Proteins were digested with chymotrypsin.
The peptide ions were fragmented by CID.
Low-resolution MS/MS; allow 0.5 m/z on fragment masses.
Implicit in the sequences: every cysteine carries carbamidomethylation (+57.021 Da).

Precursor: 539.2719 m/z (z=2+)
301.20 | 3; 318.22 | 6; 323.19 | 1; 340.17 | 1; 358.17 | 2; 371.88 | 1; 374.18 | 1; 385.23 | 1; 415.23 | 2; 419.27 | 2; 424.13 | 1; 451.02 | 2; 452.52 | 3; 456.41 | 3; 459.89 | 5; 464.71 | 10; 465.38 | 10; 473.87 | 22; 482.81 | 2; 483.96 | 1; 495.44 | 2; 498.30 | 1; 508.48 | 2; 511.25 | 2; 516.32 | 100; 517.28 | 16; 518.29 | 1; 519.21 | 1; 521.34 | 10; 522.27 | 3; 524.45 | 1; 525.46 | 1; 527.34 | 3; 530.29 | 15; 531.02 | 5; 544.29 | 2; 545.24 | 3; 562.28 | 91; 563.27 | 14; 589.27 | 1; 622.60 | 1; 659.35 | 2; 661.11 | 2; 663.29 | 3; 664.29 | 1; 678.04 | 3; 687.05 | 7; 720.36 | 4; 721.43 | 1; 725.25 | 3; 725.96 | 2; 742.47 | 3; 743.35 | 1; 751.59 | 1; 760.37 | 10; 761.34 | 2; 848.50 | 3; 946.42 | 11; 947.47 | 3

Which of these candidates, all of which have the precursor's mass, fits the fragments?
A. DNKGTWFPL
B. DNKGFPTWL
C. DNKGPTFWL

B, which is DNKGFPTWL.

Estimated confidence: firm
Peaks accounted for: 516.32 [y(4)] | 562.28 [b(5)] | 473.87 [b(8)++] | 517.28 [y(4) 13C] | 530.29 [p-H2O++] | 563.27 [b(5) 13C] | 946.42 [b(8)] | 760.37 [b(7)] | 464.71 [b(8)-H2O++] | 318.22 [y(2)] | 720.36 [y(6)] | 742.47 [b(7)-H2O] | 663.29 [y(5)] | 301.20 [y(2)-NH3] | 545.24 [b(5)-NH3] | 947.47 [b(8) 13C] | 848.50 [y(7)] | 419.27 [y(3)] | 415.23 [b(4)] | 761.34 [b(7) 13C] | 358.17 [b(3)] | 721.43 [y(6) 13C] | 664.29 [y(5) 13C]